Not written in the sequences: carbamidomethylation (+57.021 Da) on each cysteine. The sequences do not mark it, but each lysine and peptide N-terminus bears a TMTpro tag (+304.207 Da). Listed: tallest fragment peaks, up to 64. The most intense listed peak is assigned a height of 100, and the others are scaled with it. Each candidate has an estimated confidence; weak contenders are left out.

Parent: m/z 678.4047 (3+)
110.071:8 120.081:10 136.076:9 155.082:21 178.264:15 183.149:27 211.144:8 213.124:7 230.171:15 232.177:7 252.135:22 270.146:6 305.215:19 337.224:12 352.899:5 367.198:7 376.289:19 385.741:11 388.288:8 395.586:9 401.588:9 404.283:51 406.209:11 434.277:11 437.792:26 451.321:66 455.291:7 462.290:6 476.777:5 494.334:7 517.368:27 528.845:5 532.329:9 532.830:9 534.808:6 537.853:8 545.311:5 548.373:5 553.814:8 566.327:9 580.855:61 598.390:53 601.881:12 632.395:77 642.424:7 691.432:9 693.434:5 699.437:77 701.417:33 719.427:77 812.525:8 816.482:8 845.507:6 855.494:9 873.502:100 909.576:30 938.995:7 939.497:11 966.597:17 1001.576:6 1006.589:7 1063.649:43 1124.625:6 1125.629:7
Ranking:
* VLDSPGPPGPITFK | 99%
Modifications: only the fixed ones; Monoisotopic mass: 2032.1854 Da; Precursor error: +3.4 ppm; Bond coverage: 13 of 13; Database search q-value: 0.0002; Taxon: Mus musculus; Measured neutral mass: 2032.192 Da; Order not fixed by the main ion series: none
Assignments:
y1	451.321
y2	598.390
y3	699.437
y4	812.525
y5	909.576
y5 2+	455.291
y6	966.597
y7	1063.649
y7 2+	532.329
y8 2+	580.855
b1	404.283
b2	517.368
b3	632.395
b4	719.427
b5	816.482
b6	873.502
b9	1124.625
b6-H2O	855.494
a1	376.289
a4	691.432
a6	845.507
int. PG	155.082
int. PI-CO	183.149
int. PI	211.144
int. PGP	252.135
int. PGPPG	406.209
imm F	120.081
tag ion	305.215
y7 2+ 13C	532.830
b9 13C	1125.629

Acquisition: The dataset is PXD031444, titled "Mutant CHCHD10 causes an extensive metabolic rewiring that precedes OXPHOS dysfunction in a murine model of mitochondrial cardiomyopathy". The origin of the sample is Mus musculus. Recorded for this sample: material: heart. Proteolysis was carried out with trypsin. Acquisition details: instrument Orbitrap Fusion Lumos, fragmentation HCD.